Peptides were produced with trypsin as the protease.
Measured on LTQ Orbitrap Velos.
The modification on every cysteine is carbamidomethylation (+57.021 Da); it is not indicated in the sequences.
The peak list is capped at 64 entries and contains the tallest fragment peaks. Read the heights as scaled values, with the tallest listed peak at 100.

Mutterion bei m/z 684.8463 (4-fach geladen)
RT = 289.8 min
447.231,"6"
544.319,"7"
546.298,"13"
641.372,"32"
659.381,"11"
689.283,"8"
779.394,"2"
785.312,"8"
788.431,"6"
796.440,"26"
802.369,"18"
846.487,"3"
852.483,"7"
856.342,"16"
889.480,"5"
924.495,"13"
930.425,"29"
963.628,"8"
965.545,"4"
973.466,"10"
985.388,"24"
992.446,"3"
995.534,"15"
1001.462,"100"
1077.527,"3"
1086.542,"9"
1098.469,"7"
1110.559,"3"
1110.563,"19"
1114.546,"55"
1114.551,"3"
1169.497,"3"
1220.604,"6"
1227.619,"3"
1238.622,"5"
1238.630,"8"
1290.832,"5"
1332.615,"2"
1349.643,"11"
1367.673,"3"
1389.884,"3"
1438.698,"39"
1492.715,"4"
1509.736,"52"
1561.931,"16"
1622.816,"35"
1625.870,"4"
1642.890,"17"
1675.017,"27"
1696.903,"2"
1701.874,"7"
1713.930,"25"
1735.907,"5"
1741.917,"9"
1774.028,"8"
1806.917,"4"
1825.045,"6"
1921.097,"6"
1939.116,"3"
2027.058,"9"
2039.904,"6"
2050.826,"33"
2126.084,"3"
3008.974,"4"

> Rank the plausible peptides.
1) (ac)-SSSDRGGIQALLAAEQDAQHIVSNAR, confident, 99%

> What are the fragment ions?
{"1001.462": "b10", "1509.736": "y14", "1438.698": "y13", "1622.816": "y15", "641.372": "y6-H2O", "930.425": "b9", "796.440": "y7", "1110.563": "y10", "802.369": "b8", "995.534": "y9", "546.298": "y5", "924.495": "y8", "659.381": "y6", "1349.643": "y12-H2O", "973.466": "a10", "689.283": "b7", "1220.604": "y11-H2O", "447.231": "y4", "1735.907": "y16", "1238.622": "y11", "1492.715": "y14-NH3", "1367.673": "y12", "1114.551": "b11", "1227.619": "b12"}

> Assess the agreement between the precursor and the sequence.
We calculate m/z 684.8469, so the error is -0.9 ppm.